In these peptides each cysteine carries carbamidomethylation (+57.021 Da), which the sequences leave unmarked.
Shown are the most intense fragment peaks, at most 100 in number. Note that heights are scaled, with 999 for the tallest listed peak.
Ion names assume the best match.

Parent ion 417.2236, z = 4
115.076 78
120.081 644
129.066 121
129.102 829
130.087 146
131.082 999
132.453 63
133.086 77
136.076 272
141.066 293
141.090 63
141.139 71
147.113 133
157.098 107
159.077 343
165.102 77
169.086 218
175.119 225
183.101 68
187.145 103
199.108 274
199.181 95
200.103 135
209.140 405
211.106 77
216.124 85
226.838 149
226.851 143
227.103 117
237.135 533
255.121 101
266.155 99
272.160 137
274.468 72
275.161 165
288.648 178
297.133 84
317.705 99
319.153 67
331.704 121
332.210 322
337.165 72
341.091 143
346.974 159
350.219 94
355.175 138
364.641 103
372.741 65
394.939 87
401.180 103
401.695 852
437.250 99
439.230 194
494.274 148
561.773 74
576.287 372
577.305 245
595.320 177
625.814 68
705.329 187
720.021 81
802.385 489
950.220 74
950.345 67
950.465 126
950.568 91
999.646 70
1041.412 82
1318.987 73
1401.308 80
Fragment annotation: 136.076 [imm(Y)], 175.119 [y1], 209.140 [a2], 237.135 [b2], 272.160 [int(GTL)], 288.648 [y4(2+)], 332.210 [b3-H2O], 350.219 [b3], 401.695 [y6(2+)], 437.250 [b4], 439.230 [y3], 494.274 [b5], 576.287 [y4], 577.305 [b6-H2O], 595.320 [b6], 705.329 [y5], 802.385 [y6]
First choice: HVLSGTLGVPEHTYR
Probability: 0.99
Mass error: +1.1 ppm; From protein: Thy-1 membrane glycoprotein (Thy1, P01830); Residues: 61-75; Taxon: Rattus norvegicus; Observed mass: 1664.865 Da; Stretches of unproven order: H1-V2, L7-V9, T13-Y14

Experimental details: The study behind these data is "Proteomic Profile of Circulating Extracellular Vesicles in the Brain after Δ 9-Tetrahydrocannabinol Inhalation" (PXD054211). The biological material was derived from Rattus norvegicus. The study asks whether inhaled delta-9-tetrahydrocannabinol (THC) changes the protein cargo of extracellular vesicles circulating in rat cerebrospinal fluid. Male and female rats received acute (single 1 h session) or chronic (14 days) aerosolized THC or vehicle; CSF from 3 rats of the same sex and treatment was pooled per sample and EVs were analysed by label-free proteomics. Sample details: strain: Wistar; material: cerebrospinal fluid extracellular vesicles; extract: size-exclusion EV isolation, RIPA lysis, tryptic digest. Proteolysis was carried out with trypsin. Instrument used: Q Exactive HF-X.